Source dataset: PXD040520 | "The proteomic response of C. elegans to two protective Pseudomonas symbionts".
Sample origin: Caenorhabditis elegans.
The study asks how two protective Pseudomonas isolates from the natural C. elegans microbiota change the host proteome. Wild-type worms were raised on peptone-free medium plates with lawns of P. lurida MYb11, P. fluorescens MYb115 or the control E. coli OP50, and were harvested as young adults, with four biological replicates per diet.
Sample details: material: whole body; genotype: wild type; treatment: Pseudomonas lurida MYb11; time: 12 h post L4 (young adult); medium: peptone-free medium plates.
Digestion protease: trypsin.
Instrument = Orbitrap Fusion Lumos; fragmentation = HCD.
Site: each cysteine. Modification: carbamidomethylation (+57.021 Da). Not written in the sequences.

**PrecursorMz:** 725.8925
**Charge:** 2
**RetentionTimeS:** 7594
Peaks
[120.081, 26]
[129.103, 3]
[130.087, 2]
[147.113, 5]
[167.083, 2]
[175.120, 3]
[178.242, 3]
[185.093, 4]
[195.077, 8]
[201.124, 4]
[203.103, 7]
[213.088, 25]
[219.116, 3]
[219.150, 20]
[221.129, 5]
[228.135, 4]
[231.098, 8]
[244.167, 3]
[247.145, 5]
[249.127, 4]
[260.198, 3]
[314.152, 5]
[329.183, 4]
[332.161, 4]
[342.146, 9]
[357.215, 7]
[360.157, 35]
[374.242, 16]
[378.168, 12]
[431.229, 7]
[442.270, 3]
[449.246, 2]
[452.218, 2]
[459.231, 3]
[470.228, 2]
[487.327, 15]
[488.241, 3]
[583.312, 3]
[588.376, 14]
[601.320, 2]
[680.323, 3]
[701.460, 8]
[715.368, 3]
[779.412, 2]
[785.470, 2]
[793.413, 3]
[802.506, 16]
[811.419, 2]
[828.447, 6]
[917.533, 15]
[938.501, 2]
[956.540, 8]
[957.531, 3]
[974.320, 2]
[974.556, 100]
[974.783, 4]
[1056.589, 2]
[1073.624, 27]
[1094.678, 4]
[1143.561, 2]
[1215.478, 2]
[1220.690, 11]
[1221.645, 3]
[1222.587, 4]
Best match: ETFVGDTLTLNIK [near certain]
PTMs: none; Molecular formula: C65H107N15O22; Mass error: -0.7 ppm; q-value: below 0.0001; Protein: BIG2 domain-containing protein (npp-12, P91495); Position in protein: 531-543; Species: Caenorhabditis elegans; Observed mass: 1449.770 Da; Order not fixed by the main ion series: E1-T2
What each peak is: y(1)+ at 147.113 | y(2)+ at 260.198 | y(3)+ at 374.242 | y(4)+ at 487.327 | y(5)+ at 588.376 | y(6)+ at 701.460 | y(7)+ at 802.506 | y(8)+ at 917.533 | y(9)+ at 974.556 | y(10)+ at 1073.624 | y(11)+ at 1220.690 | b(2)+ at 231.098 | b(3)+ at 378.168 | y(1)-H2O+ at 129.103 | y(1)-NH3+ at 130.087 | y(3)-NH3+ at 357.215 | y(9)-H2O+ at 956.540 | y(9)-NH3+ at 957.531 | y(10)-NH3+ at 1056.589 | b(2)-H2O+ at 213.088 | b(3)-H2O+ at 360.157 | b(4)-H2O+ at 459.231 | a(2)+ at 203.103 | int. FV-CO at 219.150 | int. TF-CO at 221.129 | int. LN at 228.135 | int. FV at 247.145 | int. TF at 249.127 | int. TLN at 329.183 | int. LTLN at 442.270 | imm F at 120.081